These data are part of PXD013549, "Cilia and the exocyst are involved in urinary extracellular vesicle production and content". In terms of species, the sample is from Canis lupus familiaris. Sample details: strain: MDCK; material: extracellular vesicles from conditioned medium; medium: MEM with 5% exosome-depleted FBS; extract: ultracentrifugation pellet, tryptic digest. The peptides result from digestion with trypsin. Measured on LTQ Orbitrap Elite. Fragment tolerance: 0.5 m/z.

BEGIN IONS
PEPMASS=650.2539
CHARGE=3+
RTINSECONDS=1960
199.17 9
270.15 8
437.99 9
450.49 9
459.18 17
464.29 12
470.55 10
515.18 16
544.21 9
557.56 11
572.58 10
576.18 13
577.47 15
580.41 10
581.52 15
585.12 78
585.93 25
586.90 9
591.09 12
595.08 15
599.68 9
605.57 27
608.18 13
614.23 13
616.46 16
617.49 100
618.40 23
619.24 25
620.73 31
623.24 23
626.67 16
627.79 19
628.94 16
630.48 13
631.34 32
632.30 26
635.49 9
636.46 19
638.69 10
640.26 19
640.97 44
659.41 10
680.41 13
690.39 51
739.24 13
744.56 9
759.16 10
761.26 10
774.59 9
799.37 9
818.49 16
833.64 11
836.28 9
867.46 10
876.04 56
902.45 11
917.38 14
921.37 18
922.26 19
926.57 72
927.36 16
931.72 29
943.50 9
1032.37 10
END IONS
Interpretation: PTDC[+57.0215]C[+57.0215]HEQC[+57.0215]AAGC[+57.0215]TGPK
Conf.: 0.99
Other contenders: none
Modified residues: carbamidomethylation on C4, carbamidomethylation on C5, carbamidomethylation on C9 and carbamidomethylation on C13 | Monoisotopic mass: 1947.7332 Da | Precursor error: +3.4 ppm | Share of listed intensity explained: 24% | Measured neutral mass: 1947.740 Da | Order not fixed by the main ion series: C4-Q8, G12-C13, T14-K17
Labelled peaks:
199.17  b2
544.21  y5-H2O
595.08  b9++
619.24  y6
630.48  b10++
690.39  y7
761.26  y8
774.59  b13++
818.49  y14++
876.04  y15++
921.37  y9
926.57  y16++